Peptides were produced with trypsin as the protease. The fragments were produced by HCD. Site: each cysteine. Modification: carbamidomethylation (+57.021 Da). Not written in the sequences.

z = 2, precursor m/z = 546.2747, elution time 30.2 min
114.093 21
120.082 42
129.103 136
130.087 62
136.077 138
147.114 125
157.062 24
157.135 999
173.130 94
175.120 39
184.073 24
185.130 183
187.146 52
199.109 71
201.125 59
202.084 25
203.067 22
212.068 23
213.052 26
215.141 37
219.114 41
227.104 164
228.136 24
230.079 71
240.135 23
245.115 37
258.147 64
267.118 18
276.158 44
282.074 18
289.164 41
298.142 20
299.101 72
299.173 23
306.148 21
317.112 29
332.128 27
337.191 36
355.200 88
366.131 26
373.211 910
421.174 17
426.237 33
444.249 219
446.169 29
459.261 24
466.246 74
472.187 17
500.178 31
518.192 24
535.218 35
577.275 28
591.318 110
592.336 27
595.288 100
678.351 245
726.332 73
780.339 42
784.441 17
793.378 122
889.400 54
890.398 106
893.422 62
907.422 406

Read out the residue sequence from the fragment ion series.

Precursor: m/z 546.2747; charge: 2+; neutral mass: 1090.535 Da.

y ladder (C-terminus first), start = water + proton (19.018):
y1 147.114: +128.096 = K
y2 276.158: +129.044 = E
y3 373.211: +97.053 = P
y4 444.249: +71.038 = A
y5 591.318: +147.069 = F
y6 678.351: +87.033 = S
y7 793.378: +115.027 = maybe D
y8 907.422: +114.044 = N
Subtracting the last y ion from MH+: 184.12 = maybe A + L/I; order not shown

b ladder (N-terminus first), start = proton (1.007):
b2 185.130: +184.123 = maybe A + L/I; order not shown
b3 299.173: +114.043 = N

That gives [184.123 Da]N[115.027 Da]SFAPEK; these steps do not settle the rest.

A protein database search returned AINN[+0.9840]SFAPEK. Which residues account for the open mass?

The gap of 184.123 is AI, calculated 184.121.
The gap of 115.027 is N[+0.9840], calculated 115.027.
Total: 1090.529 Da calculated, 1090.535 Da from the precursor.

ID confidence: almost certain
Fragment annotation:
m/z 147.114: y1+ +K
m/z 276.158: y2+ +E
m/z 373.211: y3+ +P
m/z 444.249: y4+ +A
m/z 591.318: y5+ +F
m/z 678.351: y6+ +S
m/z 793.378: y7+ +N[+0.9840]
m/z 907.422: y8+ +N
m/z 185.130: b2+ +AI
m/z 299.173: b3+ +N
m/z 129.103: y1-H2O+
m/z 130.087: y1-NH3+
m/z 258.147: y2-H2O+
m/z 355.200: y3-H2O+
m/z 426.237: y4-H2O+
m/z 890.398: y8-NH3+
m/z 157.135: a2+
m/z 199.109: int PE-CO
m/z 202.084: int NN[+0.9840]-CO
m/z 203.067: int N[+0.9840]S
m/z 219.114: int FA
m/z 227.104: int PE
m/z 228.136: int IN
m/z 230.079: int NN[+0.9840]
m/z 298.142: int APE
m/z 299.101: int NN[+0.9840]S-H2O
m/z 306.148: int SFA
m/z 317.112: int NN[+0.9840]S
m/z 421.174: int N[+0.9840]SFA
m/z 120.082: Imm-F